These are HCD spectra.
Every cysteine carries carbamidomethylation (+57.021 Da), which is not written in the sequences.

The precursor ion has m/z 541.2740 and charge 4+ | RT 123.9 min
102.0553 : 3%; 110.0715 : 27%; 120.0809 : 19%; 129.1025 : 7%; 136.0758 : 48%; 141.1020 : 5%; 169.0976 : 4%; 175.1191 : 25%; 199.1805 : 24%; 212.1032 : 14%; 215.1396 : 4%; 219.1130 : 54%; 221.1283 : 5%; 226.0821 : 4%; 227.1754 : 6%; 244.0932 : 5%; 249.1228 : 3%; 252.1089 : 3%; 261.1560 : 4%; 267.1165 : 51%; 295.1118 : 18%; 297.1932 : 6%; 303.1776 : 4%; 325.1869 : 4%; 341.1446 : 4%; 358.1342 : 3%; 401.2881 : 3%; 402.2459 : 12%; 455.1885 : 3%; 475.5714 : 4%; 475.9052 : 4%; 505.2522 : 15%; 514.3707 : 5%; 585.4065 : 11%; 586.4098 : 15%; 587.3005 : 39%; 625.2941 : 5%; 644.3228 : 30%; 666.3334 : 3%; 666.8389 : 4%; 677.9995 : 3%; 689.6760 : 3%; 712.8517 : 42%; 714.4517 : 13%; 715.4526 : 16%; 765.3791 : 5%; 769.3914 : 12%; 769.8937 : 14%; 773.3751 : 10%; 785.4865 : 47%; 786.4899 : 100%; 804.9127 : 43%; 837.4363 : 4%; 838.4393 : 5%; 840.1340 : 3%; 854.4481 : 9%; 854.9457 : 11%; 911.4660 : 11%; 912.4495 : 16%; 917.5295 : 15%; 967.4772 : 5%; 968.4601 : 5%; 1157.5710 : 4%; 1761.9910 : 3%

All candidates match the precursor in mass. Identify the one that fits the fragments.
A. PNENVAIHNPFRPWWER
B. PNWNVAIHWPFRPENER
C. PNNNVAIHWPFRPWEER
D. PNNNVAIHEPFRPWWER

A, i.e. PNENVAIHNPFRPWWER.

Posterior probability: 99%
Assignments:
102.0553 → Imm-E
110.0715 → Imm-H
120.0809 → Imm-F
175.1191 → y1
212.1032 → b2
341.1446 → b3
358.1342 → NEN internal
455.1885 → b4
475.5714 → y10+++
475.9052 → y10+++ M+1
587.3005 → y8++
625.2941 → b6
644.3228 → y9++
712.8517 → y10++
769.3914 → y11++
769.8937 → y11++ M+1
773.3751 → y5
804.9127 → y12++
854.4481 → y13++
854.9457 → y13++ M+1
911.4660 → y14++
912.4495 → y6-NH3
967.4772 → y15-NH3++